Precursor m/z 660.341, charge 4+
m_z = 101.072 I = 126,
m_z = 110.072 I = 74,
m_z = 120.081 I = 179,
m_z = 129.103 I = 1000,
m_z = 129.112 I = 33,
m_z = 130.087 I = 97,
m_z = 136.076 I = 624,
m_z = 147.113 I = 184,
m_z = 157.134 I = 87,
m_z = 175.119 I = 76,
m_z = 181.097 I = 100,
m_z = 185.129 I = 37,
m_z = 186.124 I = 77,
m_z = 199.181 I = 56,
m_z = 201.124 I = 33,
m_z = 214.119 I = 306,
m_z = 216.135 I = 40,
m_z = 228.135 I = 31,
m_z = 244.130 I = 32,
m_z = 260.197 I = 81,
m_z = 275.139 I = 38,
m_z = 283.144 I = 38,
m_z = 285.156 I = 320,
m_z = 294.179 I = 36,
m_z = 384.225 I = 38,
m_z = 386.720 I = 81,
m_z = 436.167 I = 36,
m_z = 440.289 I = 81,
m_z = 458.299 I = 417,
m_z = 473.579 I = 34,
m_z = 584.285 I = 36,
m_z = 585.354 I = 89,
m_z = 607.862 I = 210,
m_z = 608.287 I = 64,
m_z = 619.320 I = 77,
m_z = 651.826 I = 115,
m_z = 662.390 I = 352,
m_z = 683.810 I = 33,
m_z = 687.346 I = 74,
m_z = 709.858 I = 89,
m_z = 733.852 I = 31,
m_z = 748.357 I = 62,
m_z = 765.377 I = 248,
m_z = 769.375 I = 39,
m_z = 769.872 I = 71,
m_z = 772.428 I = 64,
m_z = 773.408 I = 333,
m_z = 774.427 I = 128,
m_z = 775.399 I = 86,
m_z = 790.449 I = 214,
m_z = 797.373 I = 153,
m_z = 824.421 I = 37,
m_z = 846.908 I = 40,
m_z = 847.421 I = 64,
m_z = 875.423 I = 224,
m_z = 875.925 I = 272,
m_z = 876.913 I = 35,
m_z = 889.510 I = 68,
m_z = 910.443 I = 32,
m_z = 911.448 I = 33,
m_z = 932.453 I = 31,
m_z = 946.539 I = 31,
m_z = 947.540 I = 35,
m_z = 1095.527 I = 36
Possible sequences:
- [Carbamidomethyl]-VGAVDADKHHSLGGQYGVQGFPTIK, probability 35%
Neutral mass: 2637.335 Da
Fragment matches: 101.072 [Imm-Q] | 110.072 [Imm-H] | 120.081 [Imm-F] | 129.103 [a1] | 130.087 [y1-17] | 136.076 [Imm-Y] | 147.113 [y1] | 186.124 [a2] | 201.124 [internal-SL] | 214.119 [b2] | 216.135 [internal-DK-28] | 228.135 [internal-VQ] | 244.130 [internal-DK] | 260.197 [y2] | 285.156 [b3] | 294.179 [y5-18^2] | 384.225 [b4] | 386.720 [y7-18^2] | 440.289 [y4-18] | 458.299 [y4] | 662.390 [y6] | 765.377 [b15^2] | 790.449 [y7] | 846.908 [b16^2] | 875.423 [b17^2] | 875.925 [b17^2 isotope] | 889.510 [y8] | 932.453 [b9-18] | 946.539 [y9] | 947.540 [y9 isotope]

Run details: Source species: Homo sapiens. Sample conditions: material: brain tumor tissue; clinical group: meningioma. Cleavage enzyme: trypsin. Run on Q Exactive, fragmented with HCD.